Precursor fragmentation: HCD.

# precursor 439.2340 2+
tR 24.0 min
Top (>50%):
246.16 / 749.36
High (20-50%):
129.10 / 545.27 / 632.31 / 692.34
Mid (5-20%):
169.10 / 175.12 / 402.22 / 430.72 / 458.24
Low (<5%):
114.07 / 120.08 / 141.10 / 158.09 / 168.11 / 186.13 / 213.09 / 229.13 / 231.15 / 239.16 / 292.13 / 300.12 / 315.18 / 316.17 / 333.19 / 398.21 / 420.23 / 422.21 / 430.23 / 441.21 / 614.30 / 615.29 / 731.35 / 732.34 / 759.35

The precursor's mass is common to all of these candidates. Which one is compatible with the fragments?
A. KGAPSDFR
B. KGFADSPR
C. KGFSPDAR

Which one? C, KGFSPDAR.

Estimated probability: 99%
Identified fragments:
ion	m/z
immonium F	120.08
y1-NH3	158.09
b2-H2O	168.11
b2-NH3	169.10
y1	175.12
b2	186.13
PD internal	213.09
y2-NH3	229.13
y2	246.16
GFS internal	292.13
SPD internal	300.12
b3-H2O	315.18
b3-NH3	316.17
b3	333.19
b4-H2O	402.22
b4	420.23
p-H2O^2	430.23
p-NH3^2	430.72
y4-NH3	441.21
y4	458.24
y5	545.27
b6-H2O	614.30
b6-NH3	615.29
b6	632.31
y6	692.34
y7-H2O	731.35
y7-NH3	732.34
y7	749.36